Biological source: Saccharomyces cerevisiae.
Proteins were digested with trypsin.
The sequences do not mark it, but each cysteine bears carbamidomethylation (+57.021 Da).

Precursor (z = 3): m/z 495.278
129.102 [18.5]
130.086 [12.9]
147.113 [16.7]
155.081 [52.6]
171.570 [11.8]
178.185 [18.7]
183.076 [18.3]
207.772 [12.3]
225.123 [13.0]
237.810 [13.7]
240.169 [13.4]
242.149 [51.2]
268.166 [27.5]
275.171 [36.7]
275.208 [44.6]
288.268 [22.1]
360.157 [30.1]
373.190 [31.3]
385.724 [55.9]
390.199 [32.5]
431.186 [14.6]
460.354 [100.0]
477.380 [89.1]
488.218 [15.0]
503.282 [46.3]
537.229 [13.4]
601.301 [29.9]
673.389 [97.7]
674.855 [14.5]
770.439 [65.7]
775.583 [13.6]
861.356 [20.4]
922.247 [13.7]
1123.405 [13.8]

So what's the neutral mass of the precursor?
Evaluating 3 × (m/z − 1.00728) gives 1482.812 Da.

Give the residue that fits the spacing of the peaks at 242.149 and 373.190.
It works out to 131.041, which fits methionine (M) (residue mass 131.040).

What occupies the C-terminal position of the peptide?
K = lysine.

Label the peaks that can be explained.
{"147.113": "y1", "275.171": "y3", "390.199": "y4", "503.282": "y5", "673.389": "y7", "770.439": "y8", "385.724": "y8²⁺", "242.149": "b2", "373.190": "b3", "601.301": "b5", "129.102": "y1-H2O", "130.086": "y1-NH3", "225.123": "b2-NH3", "155.081": "int. PG", "268.166": "int. LPG", "360.157": "int. MLD", "488.218": "int. QMLD"}

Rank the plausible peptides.
  IQMLDLPGIIDGAK, high

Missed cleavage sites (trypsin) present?
No, none.

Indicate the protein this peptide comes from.
Ribosome-interacting GTPase 1 (RBG1, P39729), residues 114 to 127.

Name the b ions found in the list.
b2, b3 and b5.

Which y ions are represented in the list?
y1, y3, y4, y5, y7 and y8.